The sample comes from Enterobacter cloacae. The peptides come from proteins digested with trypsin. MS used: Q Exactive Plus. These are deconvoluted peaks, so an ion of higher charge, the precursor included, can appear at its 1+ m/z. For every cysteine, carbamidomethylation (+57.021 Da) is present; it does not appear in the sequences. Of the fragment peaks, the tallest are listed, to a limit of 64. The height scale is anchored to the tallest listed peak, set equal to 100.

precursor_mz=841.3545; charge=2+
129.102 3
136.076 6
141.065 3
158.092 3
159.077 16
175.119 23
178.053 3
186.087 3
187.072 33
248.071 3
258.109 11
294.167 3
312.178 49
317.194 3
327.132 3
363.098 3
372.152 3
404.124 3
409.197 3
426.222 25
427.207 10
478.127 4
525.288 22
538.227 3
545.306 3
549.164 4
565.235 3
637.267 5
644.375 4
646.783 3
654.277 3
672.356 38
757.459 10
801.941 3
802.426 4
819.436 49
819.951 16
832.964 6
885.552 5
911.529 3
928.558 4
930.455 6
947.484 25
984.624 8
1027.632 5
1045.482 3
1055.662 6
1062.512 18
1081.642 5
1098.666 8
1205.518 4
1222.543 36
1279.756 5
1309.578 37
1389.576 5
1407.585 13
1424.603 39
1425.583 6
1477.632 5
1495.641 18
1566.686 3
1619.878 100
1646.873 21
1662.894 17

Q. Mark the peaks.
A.
ion	m/z
y1-NH3	158.092
a2	159.077
y1	175.119
b2	187.072
internal-SC	248.071
b3	258.109
y2-H2O	294.167
y2	312.178
internal-N[+0.9840]SC	363.098
internal-CDQ	404.124
y3-NH3	409.197
y3	426.222
internal-N[+0.9840]SCD	478.127
y4	525.288
internal-DQFF	538.227
y10-NH3²⁺	646.783
y5	672.356
y7-NH3	930.455
y7	947.484
y8-NH3	1045.482
y8	1062.512
y9-NH3	1205.518
y9	1222.543
y10	1309.578
y11-NH3	1407.585
y11	1424.603
y12-H2O	1477.632
y12	1495.641
y13	1566.686

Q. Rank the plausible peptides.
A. DAAN[+0.9840]SCDQFFVNHR, probability 99%

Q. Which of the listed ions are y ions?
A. y1, y2, y3, y4, y5, y7, y8, y9, y10, y11, y12 and y13.

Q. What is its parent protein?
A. Small ribosomal subunit protein uS2 (rpsB, A0A176X538), residues 82 to 95.

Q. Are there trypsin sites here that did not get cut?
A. It has none.